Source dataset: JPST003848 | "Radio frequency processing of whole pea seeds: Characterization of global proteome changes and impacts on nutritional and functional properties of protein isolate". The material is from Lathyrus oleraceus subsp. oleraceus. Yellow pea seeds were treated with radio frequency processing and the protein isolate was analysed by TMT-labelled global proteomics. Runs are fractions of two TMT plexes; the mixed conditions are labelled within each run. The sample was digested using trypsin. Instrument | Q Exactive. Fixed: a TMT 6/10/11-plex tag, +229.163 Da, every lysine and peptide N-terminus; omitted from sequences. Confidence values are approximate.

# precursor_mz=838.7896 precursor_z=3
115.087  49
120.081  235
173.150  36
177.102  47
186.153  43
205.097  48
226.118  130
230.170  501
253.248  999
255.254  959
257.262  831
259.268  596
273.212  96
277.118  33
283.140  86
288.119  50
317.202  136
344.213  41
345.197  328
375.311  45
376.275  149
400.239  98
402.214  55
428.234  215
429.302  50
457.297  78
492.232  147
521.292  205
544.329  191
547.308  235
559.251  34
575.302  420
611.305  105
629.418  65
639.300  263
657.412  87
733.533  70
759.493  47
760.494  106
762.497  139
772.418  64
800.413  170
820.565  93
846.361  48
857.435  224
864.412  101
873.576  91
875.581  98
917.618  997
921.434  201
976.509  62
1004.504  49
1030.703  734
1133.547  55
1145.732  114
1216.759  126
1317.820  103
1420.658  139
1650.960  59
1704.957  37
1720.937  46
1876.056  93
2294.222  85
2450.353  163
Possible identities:
* DM(+15.99)FPQGFETADLPSKK (confidence 99%)
Modified residues: oxidation on M2
Calculated monoisotopic mass: 2513.3444 Da
Matched intensity: 50%
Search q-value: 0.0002
Order taken from the database: P4-Q5, F7-E8
Fragment annotation:
115.087  49 = n/a
120.081  235 = imm F
173.150  36 = n/a
177.102  47 = n/a
186.153  43 = n/a
205.097  48 = n/a
226.118  130 = n/a
230.170  501 = whole tag
253.248  999 = n/a
255.254  959 = n/a
257.262  831 = n/a
259.268  596 = n/a
273.212  96 = n/a
277.118  33 = n/a
283.140  86 = int PQG
288.119  50 = int TAD
317.202  136 = a1
344.213  41 = n/a
345.197  328 = b1
375.311  45 = n/a
376.275  149 = y1
400.239  98 = n/a
402.214  55 = n/a
428.234  215 = b2-CH4SO
429.302  50 = n/a
457.297  78 = n/a
492.232  147 = b2
521.292  205 = n/a
544.329  191 = n/a
547.308  235 = n/a
559.251  34 = int PQGFE
575.302  420 = b3-CH4SO
611.305  105 = a3
629.418  65 = n/a
639.300  263 = b3
657.412  87 = n/a
733.533  70 = y2
759.493  47 = n/a
760.494  106 = n/a
762.497  139 = n/a
772.418  64 = n/a
800.413  170 = b5-CH4SO
820.565  93 = y3
846.361  48 = n/a
857.435  224 = b6-CH4SO
864.412  101 = b5
873.576  91 = n/a
875.581  98 = n/a
917.618  997 = y4
921.434  201 = b6
976.509  62 = n/a
1004.504  49 = b7-CH4SO
1030.703  734 = y5
1133.547  55 = b8-CH4SO
1145.732  114 = y6
1216.759  126 = y7
1317.820  103 = y8
1420.658  139 = b11-CH4SO
1650.960  59 = y11
1704.957  37 = n/a
1720.937  46 = n/a
1876.056  93 = y13
2294.222  85 = n/a
2450.353  163 = n/a